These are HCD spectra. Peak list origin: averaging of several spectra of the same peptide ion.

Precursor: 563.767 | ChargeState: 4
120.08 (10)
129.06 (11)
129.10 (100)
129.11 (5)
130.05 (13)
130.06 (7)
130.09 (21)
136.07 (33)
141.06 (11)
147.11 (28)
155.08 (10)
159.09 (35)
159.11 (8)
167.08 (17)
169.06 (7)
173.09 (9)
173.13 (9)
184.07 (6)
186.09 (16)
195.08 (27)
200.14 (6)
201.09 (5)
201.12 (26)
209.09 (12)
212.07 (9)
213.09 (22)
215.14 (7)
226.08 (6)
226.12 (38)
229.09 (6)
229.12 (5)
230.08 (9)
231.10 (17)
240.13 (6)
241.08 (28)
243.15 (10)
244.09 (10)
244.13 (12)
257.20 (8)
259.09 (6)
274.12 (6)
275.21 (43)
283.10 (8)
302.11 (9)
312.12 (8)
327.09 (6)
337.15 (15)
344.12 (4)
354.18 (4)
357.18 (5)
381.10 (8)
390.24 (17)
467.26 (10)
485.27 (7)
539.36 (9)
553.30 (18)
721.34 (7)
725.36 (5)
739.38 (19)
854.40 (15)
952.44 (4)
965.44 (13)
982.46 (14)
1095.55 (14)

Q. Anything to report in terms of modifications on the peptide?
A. No.

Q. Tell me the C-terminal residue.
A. Residue: lysine (K).

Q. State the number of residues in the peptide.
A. Length: 18 residues.

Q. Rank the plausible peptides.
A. EEANNDLENKIQDWYDKK [confident, 99%]

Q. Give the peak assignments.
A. {"129.10": "y1-H2O", "275.21": "y2", "159.09": "imm. W", "136.07": "imm. Y", "241.08": "b2-H2O", "147.11": "y1", "130.09": "y1-NH3", "739.38": "y5", "553.30": "y4", "231.10": "a2", "390.24": "y3", "854.40": "y6", "982.46": "y7", "1095.55": "y8", "965.44": "y7-NH3", "257.20": "y2-H2O", "312.12": "b3-H2O", "485.27": "int(LENK)", "259.09": "b2", "357.18": "int(LEN)", "344.12": "int(NND)"}

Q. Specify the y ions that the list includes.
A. y1, y2, y3, y4, y5, y6, y7 and y8.

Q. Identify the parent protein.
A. Keratin, type I cytoskeletal 9 (KRT9, P35527), residues 175 to 192.

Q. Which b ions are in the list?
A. b2.